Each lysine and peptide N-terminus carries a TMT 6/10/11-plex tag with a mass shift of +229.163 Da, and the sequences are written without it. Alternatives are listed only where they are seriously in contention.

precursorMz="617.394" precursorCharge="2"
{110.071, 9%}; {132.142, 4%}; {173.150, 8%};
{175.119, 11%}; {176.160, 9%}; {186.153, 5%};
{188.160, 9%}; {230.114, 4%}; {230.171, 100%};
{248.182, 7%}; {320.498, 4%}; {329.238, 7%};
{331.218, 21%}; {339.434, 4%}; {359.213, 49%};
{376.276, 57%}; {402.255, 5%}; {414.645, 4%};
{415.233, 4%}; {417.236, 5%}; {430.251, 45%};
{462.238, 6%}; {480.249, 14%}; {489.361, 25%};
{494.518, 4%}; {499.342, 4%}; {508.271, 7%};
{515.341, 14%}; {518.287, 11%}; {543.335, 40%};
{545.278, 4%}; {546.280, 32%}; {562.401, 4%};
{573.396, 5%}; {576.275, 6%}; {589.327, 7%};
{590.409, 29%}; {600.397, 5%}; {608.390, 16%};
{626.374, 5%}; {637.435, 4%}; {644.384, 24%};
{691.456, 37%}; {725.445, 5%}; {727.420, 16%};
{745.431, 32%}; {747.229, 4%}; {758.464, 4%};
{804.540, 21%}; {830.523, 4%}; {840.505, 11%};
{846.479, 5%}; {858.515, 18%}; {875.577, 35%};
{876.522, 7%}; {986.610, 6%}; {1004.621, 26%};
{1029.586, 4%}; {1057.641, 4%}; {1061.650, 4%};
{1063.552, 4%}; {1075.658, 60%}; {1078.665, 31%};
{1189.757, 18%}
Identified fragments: tag ion at 230.171; a1 at 331.218; b1 at 359.213; y1 at 376.276; a2 at 402.255; b2 at 430.251; y2 at 489.361; a3 at 515.341; b3 at 543.335; y3 at 590.409; parent-18^2 at 608.390; b4-18 at 626.374; b4 at 644.384; y4 at 691.456; b5-18 at 727.420; b5 at 745.431; y5 at 804.540; a6 at 830.523; b6-18 at 840.505; b6 at 858.515; y6 at 875.577
Putative peptide: EALTTLK [99%]
Mods: only the fixed ones
Elemental formula: C50[13C]8H102N10[15N]2O16
Species: Canis lupus
Neutral mass: 1232.773 Da

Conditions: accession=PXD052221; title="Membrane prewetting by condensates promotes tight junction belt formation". Sample source (organism): Canis lupus familiaris. APEX2 biotin-phenol labelling, SP3 digestion with trypsin, TMT10plex labelling, high-pH fractionation into 6 fractions, nanoLC on Orbitrap Fusion Lumos, data-dependent acquisition. Sample details: strain: MDCK-II. For digestion, trypsin was used. These spectra were measured on Orbitrap Fusion Lumos.